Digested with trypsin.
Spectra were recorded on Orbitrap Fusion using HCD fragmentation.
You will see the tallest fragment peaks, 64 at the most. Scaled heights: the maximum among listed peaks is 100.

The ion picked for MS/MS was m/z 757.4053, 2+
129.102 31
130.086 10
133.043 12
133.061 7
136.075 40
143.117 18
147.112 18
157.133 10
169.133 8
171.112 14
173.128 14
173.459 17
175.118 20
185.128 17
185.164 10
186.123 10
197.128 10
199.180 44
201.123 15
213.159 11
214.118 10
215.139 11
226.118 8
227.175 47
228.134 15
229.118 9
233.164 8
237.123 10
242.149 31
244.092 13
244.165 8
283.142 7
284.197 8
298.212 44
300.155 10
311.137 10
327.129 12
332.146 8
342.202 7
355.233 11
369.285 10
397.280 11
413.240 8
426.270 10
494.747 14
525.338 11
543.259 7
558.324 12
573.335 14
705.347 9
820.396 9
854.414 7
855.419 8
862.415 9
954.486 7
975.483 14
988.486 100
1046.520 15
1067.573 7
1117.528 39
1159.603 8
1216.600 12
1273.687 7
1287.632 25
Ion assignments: 175.118 -> y1, 573.335 -> y5, 820.396 -> y7, 988.486 -> y9, 494.747 -> y9^2, 1117.528 -> y10, 1216.600 -> y11, 1287.632 -> y12, 227.175 -> b2, 298.212 -> b3, 397.280 -> b4, 199.180 -> a2, 369.285 -> a4, 284.197 -> internal-IAV, 300.155 -> internal-AVE, 413.240 -> internal-IAVE, 133.043 -> Imm-C(cam)
Peptide matches:
1) IIAVEPASC(+57.02)PSLTR - 0.99
Modifications: carbamidomethylation on C9
Precursor error: -0.6 ppm
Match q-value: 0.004
Residues the ladder does not order: P6-A7, S8-C9, P10-T13